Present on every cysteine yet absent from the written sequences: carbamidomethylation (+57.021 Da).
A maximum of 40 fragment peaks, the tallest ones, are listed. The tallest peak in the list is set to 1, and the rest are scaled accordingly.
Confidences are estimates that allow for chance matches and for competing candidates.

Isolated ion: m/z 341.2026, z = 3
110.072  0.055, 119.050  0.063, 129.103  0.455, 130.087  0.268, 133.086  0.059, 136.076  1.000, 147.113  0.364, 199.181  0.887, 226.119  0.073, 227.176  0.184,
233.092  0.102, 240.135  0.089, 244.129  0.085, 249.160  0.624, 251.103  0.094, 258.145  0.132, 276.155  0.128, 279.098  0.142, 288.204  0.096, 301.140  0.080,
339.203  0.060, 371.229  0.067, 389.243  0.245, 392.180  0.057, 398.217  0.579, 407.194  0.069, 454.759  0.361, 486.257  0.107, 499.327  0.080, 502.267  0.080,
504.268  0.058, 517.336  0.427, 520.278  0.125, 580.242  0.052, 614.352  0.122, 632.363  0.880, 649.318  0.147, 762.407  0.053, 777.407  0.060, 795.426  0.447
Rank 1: ILYDKLEK
Reliability: 99%
Calculated monoisotopic mass: 1020.5855 Da; Protein: T-complex protein 1 subunit eta (CCT7, Q99832); Protein's organism: Homo sapiens; Residues the ladder does not order: none
What each peak is: 129.103 -> y1-H2O, 130.087 -> y1-NH3, 136.076 -> immonium Y, 147.113 -> y1, 199.181 -> a2, 227.176 -> b2, 244.129 -> int DK, 251.103 -> int YD-CO, 258.145 -> y2-H2O, 276.155 -> y2, 279.098 -> int YD, 371.229 -> y3-H2O, 389.243 -> y3, 392.180 -> int LYD, 398.217 -> y6++, 407.194 -> int YDK, 454.759 -> y7++, 486.257 -> int DKLE, 499.327 -> y4-H2O, 517.336 -> y4, 520.278 -> int LYDK, 614.352 -> y5-H2O, 632.363 -> y5, 795.426 -> y6

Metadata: The specimen is from Homo sapiens. Spectra were acquired by HCD fragmentation.